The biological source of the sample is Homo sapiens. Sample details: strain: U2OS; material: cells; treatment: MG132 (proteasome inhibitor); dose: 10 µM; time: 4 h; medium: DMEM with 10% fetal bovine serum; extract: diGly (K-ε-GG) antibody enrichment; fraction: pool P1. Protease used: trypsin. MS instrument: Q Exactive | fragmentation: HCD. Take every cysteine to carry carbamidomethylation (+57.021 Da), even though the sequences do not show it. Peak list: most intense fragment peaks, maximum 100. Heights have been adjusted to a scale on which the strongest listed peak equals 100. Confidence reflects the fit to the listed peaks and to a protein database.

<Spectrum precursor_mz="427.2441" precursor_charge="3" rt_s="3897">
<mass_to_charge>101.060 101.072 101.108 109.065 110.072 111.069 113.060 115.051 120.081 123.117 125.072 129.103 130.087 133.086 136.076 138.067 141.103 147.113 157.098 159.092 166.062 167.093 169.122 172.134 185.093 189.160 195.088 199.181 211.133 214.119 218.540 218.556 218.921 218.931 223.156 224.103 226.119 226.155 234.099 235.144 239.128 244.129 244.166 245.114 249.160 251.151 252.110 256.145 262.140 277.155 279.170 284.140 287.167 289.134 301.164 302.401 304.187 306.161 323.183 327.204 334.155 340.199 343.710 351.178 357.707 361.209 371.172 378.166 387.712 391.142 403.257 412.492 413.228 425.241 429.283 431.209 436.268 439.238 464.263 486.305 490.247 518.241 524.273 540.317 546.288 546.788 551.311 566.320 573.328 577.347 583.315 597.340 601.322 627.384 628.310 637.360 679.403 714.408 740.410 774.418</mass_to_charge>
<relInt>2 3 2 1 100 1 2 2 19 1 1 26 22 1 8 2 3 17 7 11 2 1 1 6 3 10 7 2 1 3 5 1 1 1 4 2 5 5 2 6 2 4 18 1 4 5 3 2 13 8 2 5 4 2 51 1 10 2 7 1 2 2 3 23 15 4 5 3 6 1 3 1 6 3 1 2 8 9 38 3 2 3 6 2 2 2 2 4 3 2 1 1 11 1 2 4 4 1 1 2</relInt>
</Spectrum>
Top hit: not identified
Neutral mass: 1278.710 Da